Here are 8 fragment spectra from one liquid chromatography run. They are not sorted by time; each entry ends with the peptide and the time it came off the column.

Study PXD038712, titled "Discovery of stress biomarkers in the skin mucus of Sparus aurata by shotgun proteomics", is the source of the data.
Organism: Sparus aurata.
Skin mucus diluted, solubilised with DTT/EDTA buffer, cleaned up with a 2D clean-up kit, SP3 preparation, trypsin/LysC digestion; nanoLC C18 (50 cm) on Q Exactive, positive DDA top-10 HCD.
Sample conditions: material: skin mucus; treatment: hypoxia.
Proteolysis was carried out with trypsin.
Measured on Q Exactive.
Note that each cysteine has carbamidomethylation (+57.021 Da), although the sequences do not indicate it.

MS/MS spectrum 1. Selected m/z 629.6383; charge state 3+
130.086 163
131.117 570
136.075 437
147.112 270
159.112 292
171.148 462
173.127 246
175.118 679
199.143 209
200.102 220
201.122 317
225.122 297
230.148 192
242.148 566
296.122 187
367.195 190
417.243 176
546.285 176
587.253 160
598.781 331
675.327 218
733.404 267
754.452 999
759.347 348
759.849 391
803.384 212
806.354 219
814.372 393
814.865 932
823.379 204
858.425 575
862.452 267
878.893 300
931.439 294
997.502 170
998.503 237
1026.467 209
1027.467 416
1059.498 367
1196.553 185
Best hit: LQQSSFHQQQEELER
Estimated probability: 0.99
Annotated peaks: y1 = 175.118, b2-NH3 = 225.122, b2 = 242.148, y3 = 417.243, y4 = 546.285, y9²⁺ = 598.781, y5 = 675.327, y12²⁺ = 759.347, y12²⁺ iso1 = 759.849, y6 = 803.384, y13-H2O²⁺ = 814.372, y13-NH3²⁺ = 814.865, y13²⁺ = 823.379, y14-NH3²⁺ = 878.893, y7 = 931.439, y8 = 1059.498, y9 = 1196.553
Recorded at 41.8 min

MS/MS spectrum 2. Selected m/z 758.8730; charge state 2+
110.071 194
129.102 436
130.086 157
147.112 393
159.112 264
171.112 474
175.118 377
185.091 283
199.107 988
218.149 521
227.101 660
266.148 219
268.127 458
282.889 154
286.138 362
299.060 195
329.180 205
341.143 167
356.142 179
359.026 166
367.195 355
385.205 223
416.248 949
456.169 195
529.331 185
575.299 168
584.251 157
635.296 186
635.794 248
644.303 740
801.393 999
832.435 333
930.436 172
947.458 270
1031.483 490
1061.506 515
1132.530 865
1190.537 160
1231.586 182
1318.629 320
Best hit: TPSVTTEPEEVEAK
Estimated probability: 0.99
Annotated peaks: y1-H2O = 129.102, y1-NH3 = 130.086, y1 = 147.112, a2 = 171.112, internal PS = 185.091, b2 = 199.107, y2 = 218.149, internal EP = 227.101, b3-H2O = 268.127, b3 = 286.138, y3-H2O = 329.180, internal EPE = 356.142, b4-H2O = 367.195, b4 = 385.205, y5 = 575.299, internal PEEVE = 584.251, y7 = 801.393, y8 = 930.436, y9 = 1031.483, y10 = 1132.530, y11 = 1231.586, y12 = 1318.629
Another precursor seems to contribute: DDPENDSSELPTAK, 2+, precursor 759.33. Ions: y4 = 416.248, y5 = 529.331, y8 = 832.435, y9 = 947.458, y10 = 1061.506
Recorded at 40.8 min

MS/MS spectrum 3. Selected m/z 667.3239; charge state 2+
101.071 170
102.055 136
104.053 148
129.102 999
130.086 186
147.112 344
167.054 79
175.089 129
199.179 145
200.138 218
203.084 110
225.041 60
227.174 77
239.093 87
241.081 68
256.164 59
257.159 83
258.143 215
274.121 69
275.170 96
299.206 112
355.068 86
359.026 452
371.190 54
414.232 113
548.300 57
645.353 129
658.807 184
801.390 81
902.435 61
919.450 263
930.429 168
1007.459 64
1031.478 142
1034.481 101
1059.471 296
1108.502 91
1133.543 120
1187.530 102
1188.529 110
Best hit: MAALREEEEQK
Estimated probability: 0.99
Annotated peaks: imm. Q = 101.071, imm. E = 102.055, imm. M = 104.053, y1-H2O = 129.102, y1-NH3 = 130.086, y1 = 147.112, a2 = 175.089, b2 = 203.084, internal AAL = 256.164, y2-H2O = 257.159, y2-NH3 = 258.143, b3 = 274.121, y2 = 275.170, parent-NH3²⁺ = 658.807, b7 = 801.390, a8 = 902.435, b8 = 930.429, a9 = 1031.478, b9 = 1059.471, b10 = 1187.530, b10 iso1 = 1188.529
Another precursor seems to contribute: AKVDPNETTMVK, 2+, precursor 666.85. Ions: b2 = 200.138, b3 = 299.206, b4 = 414.232, y8 = 919.450, y9 = 1034.481, y10 = 1133.543
Recorded at 26.1 min

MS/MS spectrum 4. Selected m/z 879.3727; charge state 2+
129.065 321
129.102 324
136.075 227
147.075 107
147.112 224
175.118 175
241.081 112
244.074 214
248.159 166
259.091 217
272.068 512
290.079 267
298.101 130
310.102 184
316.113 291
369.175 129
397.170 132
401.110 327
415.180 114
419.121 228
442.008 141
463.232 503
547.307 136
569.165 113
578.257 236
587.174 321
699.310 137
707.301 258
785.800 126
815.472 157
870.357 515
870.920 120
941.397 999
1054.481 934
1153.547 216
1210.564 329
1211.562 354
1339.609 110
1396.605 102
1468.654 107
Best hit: ECEEGVIAYEDCGVK
Estimated probability: 0.99
Annotated peaks: y1-H2O = 129.102, imm. Y = 136.075, y1 = 147.112, internal EE-H2O = 241.081, internal EE = 259.091, b2-H2O = 272.068, b2 = 290.079, internal EEG-H2O = 298.101, internal EEG = 316.113, b3-H2O = 401.110, internal EEGV = 415.180, b3 = 419.121, y4 = 463.232, y5 = 578.257, b5-H2O = 587.174, y6 = 707.301, y7 = 870.357, y8 = 941.397, y9 = 1054.481, y10 = 1153.547, y11 = 1210.564, y11 iso1 = 1211.562, y12 = 1339.609, y13 = 1468.654
Recorded at 66.9 min

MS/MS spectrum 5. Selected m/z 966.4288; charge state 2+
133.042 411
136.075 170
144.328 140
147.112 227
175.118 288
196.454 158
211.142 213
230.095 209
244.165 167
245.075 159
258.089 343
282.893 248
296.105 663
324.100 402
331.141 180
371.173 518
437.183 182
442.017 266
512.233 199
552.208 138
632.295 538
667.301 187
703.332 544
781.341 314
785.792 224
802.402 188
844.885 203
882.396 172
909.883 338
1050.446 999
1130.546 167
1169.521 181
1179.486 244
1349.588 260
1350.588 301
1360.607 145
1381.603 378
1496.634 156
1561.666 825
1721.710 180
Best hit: LPCPDGLEPNGDEFSER
Estimated probability: 0.99
Annotated peaks: imm. C(cam) = 133.042, y1 = 175.118, b2 = 211.142, b3 = 371.173, internal PDGLE = 512.233, y5 = 667.301, y14²⁺ = 781.341, b8 = 882.396, y16²⁺ = 909.883, y9 = 1050.446, y10 = 1179.486, y12 = 1349.588, y12 iso1 = 1350.588, y14 = 1561.666, y15 = 1721.710
Recorded at 90.1 min

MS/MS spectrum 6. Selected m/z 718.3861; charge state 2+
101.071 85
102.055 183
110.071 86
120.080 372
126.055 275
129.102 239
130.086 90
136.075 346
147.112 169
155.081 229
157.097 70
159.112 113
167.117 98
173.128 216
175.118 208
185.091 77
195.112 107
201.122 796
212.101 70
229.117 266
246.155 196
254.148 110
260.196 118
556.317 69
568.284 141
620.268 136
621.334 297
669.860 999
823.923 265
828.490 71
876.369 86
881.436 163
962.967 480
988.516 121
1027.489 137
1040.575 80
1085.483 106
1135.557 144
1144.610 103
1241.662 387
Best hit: PPPGVCLNILEAR
Estimated probability: 0.90
Annotated peaks: imm. E = 102.055, a2 = 167.117, y1 = 175.118, b2 = 195.112, y2 = 246.155, internal PGV = 254.148, y11²⁺ = 621.334, y12²⁺ = 669.860, y7 = 828.490, y8 = 988.516, y10 = 1144.610, y11 = 1241.662
Recorded at 115.5 min

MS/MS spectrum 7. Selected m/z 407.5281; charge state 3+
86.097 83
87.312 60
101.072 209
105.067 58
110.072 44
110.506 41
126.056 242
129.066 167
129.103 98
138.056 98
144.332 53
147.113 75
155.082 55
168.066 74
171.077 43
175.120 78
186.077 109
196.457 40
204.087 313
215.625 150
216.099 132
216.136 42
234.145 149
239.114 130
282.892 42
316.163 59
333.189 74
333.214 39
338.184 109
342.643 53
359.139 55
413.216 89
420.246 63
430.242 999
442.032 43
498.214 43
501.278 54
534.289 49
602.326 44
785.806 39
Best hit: GASQAGM[+15.9949]TAPGTR
Estimated probability: 0.99
Annotated peaks: a2 = 101.072, b2 = 129.066, internal PG = 155.082, y1 = 175.120, y4²⁺ = 215.625, b3 = 216.099, y3-NH3 = 316.163, y3 = 333.189, y4-NH3 = 413.216, y4 = 430.242, y5 = 501.278, y6 = 602.326
Recorded at 18.5 min

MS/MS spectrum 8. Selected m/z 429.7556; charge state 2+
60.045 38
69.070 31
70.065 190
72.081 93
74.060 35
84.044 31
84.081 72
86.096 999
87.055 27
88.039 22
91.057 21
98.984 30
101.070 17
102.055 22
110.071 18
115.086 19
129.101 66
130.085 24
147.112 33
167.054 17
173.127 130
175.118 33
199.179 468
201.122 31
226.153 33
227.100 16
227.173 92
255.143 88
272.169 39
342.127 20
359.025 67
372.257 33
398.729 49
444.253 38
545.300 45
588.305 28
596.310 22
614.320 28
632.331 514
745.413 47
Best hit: IISTATPR
Estimated probability: 0.99
Annotated peaks: imm. S = 60.045, imm. P = 70.065, imm. T = 74.060, imm. L/I = 86.096, internal IS-CO = 173.127, y1 = 175.118, a2 = 199.179, internal IS = 201.122, b2 = 227.173, y2-NH3 = 255.143, y2 = 272.169, y4 = 444.253, y5 = 545.300, y6-H2O = 614.320, y6 = 632.331, y7 = 745.413
Recorded at 23.5 min